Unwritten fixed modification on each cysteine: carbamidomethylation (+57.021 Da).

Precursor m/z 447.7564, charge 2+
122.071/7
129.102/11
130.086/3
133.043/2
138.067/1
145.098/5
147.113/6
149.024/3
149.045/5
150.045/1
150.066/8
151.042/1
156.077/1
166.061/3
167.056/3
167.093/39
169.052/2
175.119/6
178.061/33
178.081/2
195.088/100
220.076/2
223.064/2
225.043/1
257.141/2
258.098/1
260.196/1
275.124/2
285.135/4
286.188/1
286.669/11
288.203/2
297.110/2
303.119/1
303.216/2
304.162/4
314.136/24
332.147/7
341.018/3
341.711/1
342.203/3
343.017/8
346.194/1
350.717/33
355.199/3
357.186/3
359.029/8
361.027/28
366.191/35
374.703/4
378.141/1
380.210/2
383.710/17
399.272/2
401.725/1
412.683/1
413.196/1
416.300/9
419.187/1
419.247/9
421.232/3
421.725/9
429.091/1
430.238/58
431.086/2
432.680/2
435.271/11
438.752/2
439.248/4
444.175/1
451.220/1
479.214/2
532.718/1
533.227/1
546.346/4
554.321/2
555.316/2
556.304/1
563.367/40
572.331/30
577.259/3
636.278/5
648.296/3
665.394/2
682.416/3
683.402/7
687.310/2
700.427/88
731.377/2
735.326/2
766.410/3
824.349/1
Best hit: GHHFLRK
Match confidence: very strong
Alternative assignments: none in contention
Chemical formula: C41H63N15O8
Theoretical neutral mass: 893.4984 Da
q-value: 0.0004
Neutral mass: 893.498 Da
Stretches of unproven order: none
Peak labels: 129.10 (y1-H2O) | 130.09 (y1-NH3) | 147.11 (y1) | 167.09 (a2) | 195.09 (b2) | 257.14 (internal-HF-CO) | 275.12 (internal-HH) | 285.14 (internal-HF) | 286.19 (y2-NH3) | 303.22 (y2) | 314.14 (b3-H2O) | 332.15 (b3) | 342.20 (y5-NH3(2+)) | 350.72 (y5(2+)) | 366.19 (b6-NH3(2+)) | 374.70 (b6(2+)) | 399.27 (y3-NH3) | 416.30 (y3) | 419.25 (y6(2+)) | 438.75 (precursor-H2O(2+)) | 439.25 (precursor-NH3(2+)) | 451.22 (a4) | 479.21 (b4) | 546.35 (y4-NH3) | 554.32 (internal-HFLR) | 563.37 (y4) | 683.40 (y5-NH3) | 700.43 (y5) | 731.38 (b6-NH3)
Probably mixed in: CSASADER (2+, m/z 448.18): 175.12 (y1) | 304.16 (y2) | 419.19 (y3) | 577.26 (y5) | 648.30 (y6) | 735.33 (y7)

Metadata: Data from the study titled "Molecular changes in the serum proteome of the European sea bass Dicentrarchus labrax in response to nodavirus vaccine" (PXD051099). Biological source: Dicentrarchus labrax. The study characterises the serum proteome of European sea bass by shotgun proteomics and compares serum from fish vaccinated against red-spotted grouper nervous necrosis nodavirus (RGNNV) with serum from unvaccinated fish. Digestion protease: trypsin. MS instrument: Orbitrap Exploris 480.